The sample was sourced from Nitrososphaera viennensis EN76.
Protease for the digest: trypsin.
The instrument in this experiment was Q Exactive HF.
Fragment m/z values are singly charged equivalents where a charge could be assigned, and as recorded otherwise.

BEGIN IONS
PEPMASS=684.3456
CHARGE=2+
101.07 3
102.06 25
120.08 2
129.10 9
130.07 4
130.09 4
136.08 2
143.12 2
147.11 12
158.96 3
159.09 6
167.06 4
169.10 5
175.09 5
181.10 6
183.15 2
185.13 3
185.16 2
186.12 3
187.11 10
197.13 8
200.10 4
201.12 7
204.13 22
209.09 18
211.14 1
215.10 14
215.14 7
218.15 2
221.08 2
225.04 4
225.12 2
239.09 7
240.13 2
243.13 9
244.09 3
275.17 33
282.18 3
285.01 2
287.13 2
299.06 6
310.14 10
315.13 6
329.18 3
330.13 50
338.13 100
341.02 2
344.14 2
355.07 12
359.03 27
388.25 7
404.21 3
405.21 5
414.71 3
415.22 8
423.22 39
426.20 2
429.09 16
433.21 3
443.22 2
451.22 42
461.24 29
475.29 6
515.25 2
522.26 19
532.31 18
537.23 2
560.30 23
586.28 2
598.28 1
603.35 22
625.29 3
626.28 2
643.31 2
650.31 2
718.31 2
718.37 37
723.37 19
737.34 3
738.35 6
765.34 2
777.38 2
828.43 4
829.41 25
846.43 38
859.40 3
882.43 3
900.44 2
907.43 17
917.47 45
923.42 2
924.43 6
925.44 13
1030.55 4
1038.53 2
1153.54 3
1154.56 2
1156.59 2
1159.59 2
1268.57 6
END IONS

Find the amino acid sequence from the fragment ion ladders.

In neutral form, the 2+ precursor at m/z 684.3456 has a mass of 1366.677 Da.

y ions, from the C-terminus, starting at water plus a proton (19.018):
y1 147.11: +128.09 = K
y2 204.13: +57.02 = G
y3 275.17: +71.04 = A
y4 388.25: +113.08 = L/I
y5 475.29: +87.04 = S
y6 532.31: +57.02 = G
y7 603.35: +71.04 = A
y8 718.37: +115.02 = D
y9 846.43: +128.06 = Q
y10 917.47: +71.04 = A
y11 1030.55: +113.08 = L/I
y12 1159.59: +129.04 = E
Final y -> MH+: 208.09 = maybe A + H; order not shown

We read the b series from the N-terminus, starting from a proton (1.007):
b2 209.09: +208.08 = maybe A + H; order not shown
b3 338.13: +129.04 = E
b4 451.22: +113.09 = L/I
b5 522.26: +71.04 = A
b6 650.31: +128.05 = Q
b7 765.34: +115.03 = D

The steps fix <gap 208.08>ELAQDAGSLAGK, where a mass stands for residues that they leave open. L = Leu or Ile.

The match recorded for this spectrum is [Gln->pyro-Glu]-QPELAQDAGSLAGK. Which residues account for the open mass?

208.08 Da is [Gln->pyro-Glu]-QP, whose residues add up to 208.085.
Its calculated mass is 1366.673 Da, and the precursor gives 1366.677.

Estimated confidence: 0.99
What each peak is: b3 at 338.13, y10 at 917.47, b4 at 451.22, a4 at 423.22, y9 at 846.43, y8 at 718.37, y3 at 275.17, Imm-E at 102.06, y9-NH3 at 829.41, y7 at 603.35, y2 at 204.13, b5 at 522.26, y6 at 532.31, b2 at 209.09, y1 at 147.11, a3 at 310.14, y2-NH3 at 187.11, y1-H2O at 129.10, int. EL at 243.13, y4 at 388.25, int. EL-CO at 215.14, int. SL at 201.12, a2 at 181.10, y5 at 475.29, int. AQD at 315.13, y9-H2O at 828.43, y11 at 1030.55, y1-NH3 at 130.09, int. AQ at 200.10, a7 at 737.34, int. QD at 244.09, Imm-Q at 101.07, b4-H2O at 433.21, int. LA at 185.13, y2-H2O at 186.12, int. AGSL at 329.18, y9-H2O²⁺ at 414.71, b6 at 650.31, b7 at 765.34, y12 at 1159.59, int. EL-H2O at 225.12, y10-NH3 at 900.44